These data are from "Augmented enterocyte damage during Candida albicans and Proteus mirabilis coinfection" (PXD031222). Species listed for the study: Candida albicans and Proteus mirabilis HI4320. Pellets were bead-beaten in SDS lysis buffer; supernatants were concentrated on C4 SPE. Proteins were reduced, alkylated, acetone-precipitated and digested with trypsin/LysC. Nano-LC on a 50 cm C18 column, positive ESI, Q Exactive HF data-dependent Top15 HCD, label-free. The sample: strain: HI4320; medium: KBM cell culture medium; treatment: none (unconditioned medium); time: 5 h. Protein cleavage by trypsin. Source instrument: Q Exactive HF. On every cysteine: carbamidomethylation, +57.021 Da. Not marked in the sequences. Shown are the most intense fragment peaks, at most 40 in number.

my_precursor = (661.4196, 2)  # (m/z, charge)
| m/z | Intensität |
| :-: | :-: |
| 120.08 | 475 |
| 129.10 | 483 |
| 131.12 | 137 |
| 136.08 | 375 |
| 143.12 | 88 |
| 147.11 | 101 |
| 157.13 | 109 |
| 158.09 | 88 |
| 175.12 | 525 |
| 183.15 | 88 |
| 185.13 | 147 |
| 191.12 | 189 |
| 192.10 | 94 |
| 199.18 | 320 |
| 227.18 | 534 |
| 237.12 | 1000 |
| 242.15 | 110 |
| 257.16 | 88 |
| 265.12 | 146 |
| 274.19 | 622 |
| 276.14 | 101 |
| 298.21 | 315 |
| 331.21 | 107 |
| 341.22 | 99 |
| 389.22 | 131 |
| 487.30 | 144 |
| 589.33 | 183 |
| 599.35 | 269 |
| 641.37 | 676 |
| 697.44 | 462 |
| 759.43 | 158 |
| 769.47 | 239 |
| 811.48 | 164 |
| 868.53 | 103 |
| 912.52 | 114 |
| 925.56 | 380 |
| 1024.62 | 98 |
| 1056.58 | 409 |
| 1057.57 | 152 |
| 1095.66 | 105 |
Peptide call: LLAVGVKPAGLGAR (very high, 99%)
Calculated mass: 1320.8242 Da
Share of listed intensity explained: 35%
Source protein: Aminomethyltransferase (gcvT, B4F0N9)
Species: Proteus mirabilis
Observed mass: 1320.825 Da
Marked peaks:
m/z 175.12: y1
m/z 641.37: y7
m/z 769.47: y8
m/z 868.53: y9
m/z 925.56: y10
m/z 1024.62: y11
m/z 1095.66: y12
m/z 227.18: b2
m/z 298.21: b3
m/z 158.09: y1-NH3
m/z 199.18: a2
m/z 242.15: int. AGL
m/z 341.22: int. LAVG
Looks chimeric with: TYGSTNPINVVR/2 at m/z 660.85, with b2 265.12, y2 274.19, y4 487.30, y6 697.44, y7 811.48, y10 1056.58